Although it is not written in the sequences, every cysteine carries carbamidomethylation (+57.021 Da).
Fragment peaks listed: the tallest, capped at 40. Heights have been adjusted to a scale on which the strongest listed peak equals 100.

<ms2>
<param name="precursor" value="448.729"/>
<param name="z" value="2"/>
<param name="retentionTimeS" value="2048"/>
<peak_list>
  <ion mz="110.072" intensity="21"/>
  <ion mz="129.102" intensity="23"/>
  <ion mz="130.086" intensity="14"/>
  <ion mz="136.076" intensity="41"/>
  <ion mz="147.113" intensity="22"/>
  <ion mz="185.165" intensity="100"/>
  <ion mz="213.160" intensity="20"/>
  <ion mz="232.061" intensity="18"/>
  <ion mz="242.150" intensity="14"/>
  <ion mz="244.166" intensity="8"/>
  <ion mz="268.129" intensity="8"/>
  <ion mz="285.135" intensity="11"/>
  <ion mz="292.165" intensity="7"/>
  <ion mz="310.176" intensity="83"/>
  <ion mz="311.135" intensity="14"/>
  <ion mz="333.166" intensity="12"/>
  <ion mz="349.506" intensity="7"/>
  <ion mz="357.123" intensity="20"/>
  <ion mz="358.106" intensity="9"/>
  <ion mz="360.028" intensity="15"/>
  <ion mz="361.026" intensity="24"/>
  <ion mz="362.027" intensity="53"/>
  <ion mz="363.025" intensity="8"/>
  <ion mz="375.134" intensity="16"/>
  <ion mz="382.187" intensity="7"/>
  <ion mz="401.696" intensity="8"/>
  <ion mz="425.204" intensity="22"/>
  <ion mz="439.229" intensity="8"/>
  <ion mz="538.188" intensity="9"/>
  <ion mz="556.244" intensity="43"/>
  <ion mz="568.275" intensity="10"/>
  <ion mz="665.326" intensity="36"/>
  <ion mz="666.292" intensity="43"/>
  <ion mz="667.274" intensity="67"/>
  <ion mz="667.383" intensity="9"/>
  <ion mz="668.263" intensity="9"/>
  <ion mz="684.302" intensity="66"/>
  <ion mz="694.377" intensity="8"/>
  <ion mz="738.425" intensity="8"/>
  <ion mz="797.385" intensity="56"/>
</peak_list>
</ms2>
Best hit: VLQMDYK (0.99)
Modifications: none | Molecular formula: C40H65N9O12S | Theoretical neutral mass: 895.4473 Da | Order not shown by the fragments: none
Fragment assignments: [(129.102, "y1-H2O"), (130.086, "y1-NH3"), (136.076, "imm Y"), (147.113, "y1"), (185.165, "a2"), (213.160, "b2"), (242.150, "LQ internal"), (292.165, "y2-H2O"), (310.176, "y2"), (375.134, "QMD internal"), (425.204, "y3"), (556.244, "y4"), (666.292, "y5-H2O"), (667.274, "y5-NH3"), (684.302, "y5"), (797.385, "y6")]

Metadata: Sample species: Homo sapiens. Fragmented by HCD.